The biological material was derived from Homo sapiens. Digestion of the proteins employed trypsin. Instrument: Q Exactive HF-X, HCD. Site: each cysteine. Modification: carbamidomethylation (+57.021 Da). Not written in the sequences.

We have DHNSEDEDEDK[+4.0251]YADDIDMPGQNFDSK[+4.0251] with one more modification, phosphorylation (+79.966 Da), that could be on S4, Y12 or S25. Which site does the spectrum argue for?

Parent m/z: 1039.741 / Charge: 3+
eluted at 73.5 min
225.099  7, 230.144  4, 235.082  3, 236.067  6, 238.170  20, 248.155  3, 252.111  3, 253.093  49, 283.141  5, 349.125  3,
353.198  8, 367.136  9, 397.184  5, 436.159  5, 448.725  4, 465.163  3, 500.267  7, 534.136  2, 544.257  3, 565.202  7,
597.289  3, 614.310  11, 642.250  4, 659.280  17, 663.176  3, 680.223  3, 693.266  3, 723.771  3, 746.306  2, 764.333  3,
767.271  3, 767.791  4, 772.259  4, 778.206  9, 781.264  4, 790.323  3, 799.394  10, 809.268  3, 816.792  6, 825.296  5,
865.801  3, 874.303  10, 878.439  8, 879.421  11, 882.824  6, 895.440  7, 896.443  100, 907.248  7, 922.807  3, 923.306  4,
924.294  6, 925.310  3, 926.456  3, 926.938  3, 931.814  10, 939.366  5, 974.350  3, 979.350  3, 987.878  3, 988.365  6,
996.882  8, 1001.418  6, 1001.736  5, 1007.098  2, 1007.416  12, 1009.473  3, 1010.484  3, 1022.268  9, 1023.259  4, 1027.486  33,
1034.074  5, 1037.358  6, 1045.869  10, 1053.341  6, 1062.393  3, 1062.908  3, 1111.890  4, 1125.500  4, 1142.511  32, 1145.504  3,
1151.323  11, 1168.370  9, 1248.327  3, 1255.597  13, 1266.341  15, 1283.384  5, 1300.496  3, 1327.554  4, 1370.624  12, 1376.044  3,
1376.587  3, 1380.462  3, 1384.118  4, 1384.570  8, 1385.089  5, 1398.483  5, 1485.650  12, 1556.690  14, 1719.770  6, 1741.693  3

S4 bears the modification, and the peptide is DHNS[+79.9663]EDEDEDK[+4.0251]YADDIDMPGQNFDSK[+4.0251]. Agreement with b6 at 778.206, b9 at 1151.323 and b10 at 1266.341 is found for S4 but not for Y12. The signal assigned to y8 at 896.443, y9 at 1027.486 and y10 at 1142.511 is compatible with S4 and not with S25.

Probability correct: 99%
Peak annotations: 225.10 -> a2, 235.08 -> b2-H2O, 238.17 -> y2, 248.16 -> internal DK[+4.0251], 252.11 -> internal HN, 253.09 -> b2, 283.14 -> internal PGQ, 349.13 -> b3-H2O, 353.20 -> y3, 367.14 -> b3, 397.18 -> internal PGQN, 436.16 -> b4-H3PO4, 448.73 -> y8 2+, 465.16 -> internal YADD, 500.27 -> y4, 534.14 -> b4, 544.26 -> internal PGQNF, 565.20 -> b5-H3PO4, 597.29 -> y5-NH3, 614.31 -> y5, 659.28 -> internal PGQNFD, 663.18 -> b5, 680.22 -> b6-H3PO4, 772.26 -> b12-H2O 2+, 778.21 -> b6, 781.26 -> b12 2+, 799.39 -> y7, 809.27 -> b7-H3PO4, 816.79 -> b13 2+, 874.30 -> b14 2+, 878.44 -> y8-H2O, 879.42 -> y8-NH3, 882.82 -> b15-H3PO4 2+, 896.44 -> y8, 907.25 -> b7, 922.81 -> b15-H2O 2+, 923.31 -> b15-NH3 2+, 924.29 -> b8-H3PO4, 931.81 -> b15 2+, 939.37 -> b16-H3PO4 2+, 979.35 -> b16-H2O 2+, 988.37 -> b16 2+, 996.88 -> b17-H3PO4 2+, 1009.47 -> y9-H2O, 1010.48 -> y9-H2O iso1, 1022.27 -> b8, 1027.49 -> y9, 1034.07 -> precursor-NH3 3+, 1037.36 -> b17-NH3 2+, 1045.87 -> b17 2+, 1053.34 -> b9-H3PO4, 1062.39 -> b18-H3PO4 2+, 1142.51 -> y10, 1151.32 -> b9, 1168.37 -> b10-H3PO4, 1248.33 -> b10-H2O, 1255.60 -> y11, 1266.34 -> b10, 1300.50 -> b11-H3PO4, 1370.62 -> y12, 1376.04 -> y23 2+, 1380.46 -> b11-H2O, 1485.65 -> y13, 1556.69 -> y14